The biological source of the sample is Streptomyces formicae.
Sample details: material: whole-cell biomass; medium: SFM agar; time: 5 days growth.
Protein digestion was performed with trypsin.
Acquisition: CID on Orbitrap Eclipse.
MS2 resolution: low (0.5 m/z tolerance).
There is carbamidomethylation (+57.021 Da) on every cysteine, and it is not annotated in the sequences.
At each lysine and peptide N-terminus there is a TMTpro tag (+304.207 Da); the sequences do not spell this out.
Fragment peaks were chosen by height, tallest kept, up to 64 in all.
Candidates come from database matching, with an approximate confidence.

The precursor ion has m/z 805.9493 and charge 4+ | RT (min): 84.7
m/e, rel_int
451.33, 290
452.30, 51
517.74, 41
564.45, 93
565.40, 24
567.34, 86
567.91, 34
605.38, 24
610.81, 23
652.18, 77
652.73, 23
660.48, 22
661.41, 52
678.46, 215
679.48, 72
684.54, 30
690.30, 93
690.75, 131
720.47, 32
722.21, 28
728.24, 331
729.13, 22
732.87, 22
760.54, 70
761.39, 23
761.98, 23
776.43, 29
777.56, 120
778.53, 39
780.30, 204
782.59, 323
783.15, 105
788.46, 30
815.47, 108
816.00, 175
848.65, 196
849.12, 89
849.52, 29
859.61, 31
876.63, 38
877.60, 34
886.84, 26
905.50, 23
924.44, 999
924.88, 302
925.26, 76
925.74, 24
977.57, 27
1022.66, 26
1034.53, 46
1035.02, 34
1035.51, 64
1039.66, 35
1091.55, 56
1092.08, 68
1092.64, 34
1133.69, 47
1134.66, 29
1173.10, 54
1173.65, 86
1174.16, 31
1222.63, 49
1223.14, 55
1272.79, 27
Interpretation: ESLGDVEVSEDGKDLYVVNLK
Confidence: 0.99
Formula: C124[13C]21H237N27[15N]6O47
Theoretical neutral mass: 3219.7696 Da
Mass error: -0.5 ppm
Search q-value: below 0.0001
Protein: SD-repeat containing protein B domain-containing protein (KY5_0206c, A0A291Q152)
Taxon: Streptomyces formicae
Fragment matches: {"y1": 451.33, "y2": 564.45, "y3": 678.46, "y4": 777.56, "y5": 876.63, "y6": 1039.66, "b6": 905.50, "b7": 1034.53, "b8": 1133.69, "b8++": 567.34, "b13++": 977.57, "b14++": 1035.02, "b15++": 1091.55, "b16++": 1173.10, "b17++": 1222.63, "y3-H2O": 660.48, "y4-NH3": 760.54, "y5-NH3": 859.61, "y6-NH3": 1022.66, "b5-H2O": 788.46, "y1 isotope": 452.30, "y2 isotope": 565.40, "y3 isotope": 679.48, "y4 isotope": 778.53, "b8 isotope": 1134.66}